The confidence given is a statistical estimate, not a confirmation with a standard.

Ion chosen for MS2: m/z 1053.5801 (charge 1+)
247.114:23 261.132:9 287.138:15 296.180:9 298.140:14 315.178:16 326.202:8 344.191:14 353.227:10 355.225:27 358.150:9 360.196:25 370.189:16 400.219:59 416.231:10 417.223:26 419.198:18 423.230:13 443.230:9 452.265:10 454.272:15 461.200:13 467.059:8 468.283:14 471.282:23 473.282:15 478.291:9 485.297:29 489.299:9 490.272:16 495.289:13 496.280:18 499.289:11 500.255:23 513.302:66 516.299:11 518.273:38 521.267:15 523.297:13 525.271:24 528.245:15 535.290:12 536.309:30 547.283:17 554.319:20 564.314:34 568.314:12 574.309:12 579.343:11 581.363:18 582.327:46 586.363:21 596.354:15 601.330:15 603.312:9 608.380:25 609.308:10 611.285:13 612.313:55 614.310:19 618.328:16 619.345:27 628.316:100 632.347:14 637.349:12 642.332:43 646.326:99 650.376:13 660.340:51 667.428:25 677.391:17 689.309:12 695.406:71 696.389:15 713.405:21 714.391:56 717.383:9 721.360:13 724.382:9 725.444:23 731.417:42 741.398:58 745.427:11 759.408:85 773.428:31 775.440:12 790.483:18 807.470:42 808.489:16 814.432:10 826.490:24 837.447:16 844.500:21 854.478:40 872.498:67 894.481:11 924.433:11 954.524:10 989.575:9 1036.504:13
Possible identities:
* VM(+15.99)LGTQLLY [almost certain, 99%]
Mods: oxidation on M2; Molecular formula: C48H80N10O14S; Precursor error: +14.4 ppm; Intensity explained: 46%; Order not shown by the fragments: none
Ion assignments:
mz,ion
536.309,y4
637.349,y5
807.470,y7
954.524,y8
247.114,b2
360.196,b3
417.223,b4
518.273,b5
646.326,b6
759.408,b7
872.498,b8
619.345,y5-H2O
353.227,b4-CH4SO
454.272,b5-CH4SO
500.255,b5-H2O
582.327,b6-CH4SO
628.316,b6-H2O
695.406,b7-CH4SO
741.398,b7-H2O
808.489,b8-CH4SO
854.478,b8-H2O
490.272,a5
618.328,a6
731.417,a7
844.500,a8
989.575,precursor-CH4SO
287.138,GTQ internal
400.219,LGTQ internal
419.198,M(+15.99)LGT internal

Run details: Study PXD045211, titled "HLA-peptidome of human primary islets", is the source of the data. Sample organism: Homo sapiens. Sample details: material: pancreatic islets; clinical group: non-diabetic donor; treatment: none (untreated); extract: HLA class I-bound peptides (W6/32 immunoprecipitation). No protease was used to prepare these peptides. Which instrument? timsTOF SCP.